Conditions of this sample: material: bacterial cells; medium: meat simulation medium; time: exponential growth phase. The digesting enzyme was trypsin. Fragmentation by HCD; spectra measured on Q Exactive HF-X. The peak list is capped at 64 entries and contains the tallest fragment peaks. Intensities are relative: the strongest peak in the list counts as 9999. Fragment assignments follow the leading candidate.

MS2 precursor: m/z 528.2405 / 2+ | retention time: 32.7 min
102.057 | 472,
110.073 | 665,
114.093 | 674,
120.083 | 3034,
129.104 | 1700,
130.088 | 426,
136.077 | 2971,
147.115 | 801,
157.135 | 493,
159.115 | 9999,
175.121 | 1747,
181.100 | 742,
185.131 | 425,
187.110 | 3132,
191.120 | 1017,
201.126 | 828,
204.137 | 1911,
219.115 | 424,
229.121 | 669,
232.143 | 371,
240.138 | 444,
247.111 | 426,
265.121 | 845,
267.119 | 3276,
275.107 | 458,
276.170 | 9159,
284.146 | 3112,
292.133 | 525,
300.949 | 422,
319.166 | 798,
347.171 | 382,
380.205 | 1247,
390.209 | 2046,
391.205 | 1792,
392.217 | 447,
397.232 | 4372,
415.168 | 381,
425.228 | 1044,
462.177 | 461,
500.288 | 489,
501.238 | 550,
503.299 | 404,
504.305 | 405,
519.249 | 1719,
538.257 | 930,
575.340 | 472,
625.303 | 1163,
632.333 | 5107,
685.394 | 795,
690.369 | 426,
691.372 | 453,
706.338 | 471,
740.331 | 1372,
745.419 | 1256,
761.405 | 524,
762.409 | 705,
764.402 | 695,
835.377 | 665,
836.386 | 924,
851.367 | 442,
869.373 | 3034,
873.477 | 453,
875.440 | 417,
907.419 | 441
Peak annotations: 159.12 is a2; 276.17 is y2; 187.11 is b2; 120.08 is immonium F; 869.37 is y7; 175.12 is y1; 740.33 is y6; 625.30 is y5; 102.06 is immonium E; 851.37 is y7-H2O
Best hit: SVEDSFN[Deamidated]TR
Conf.: confident, 98%
Not ruled out: none
Modifications: deamidation on N7
Precursor mass error: +9.2 ppm
Measured neutral mass: 1054.466 Da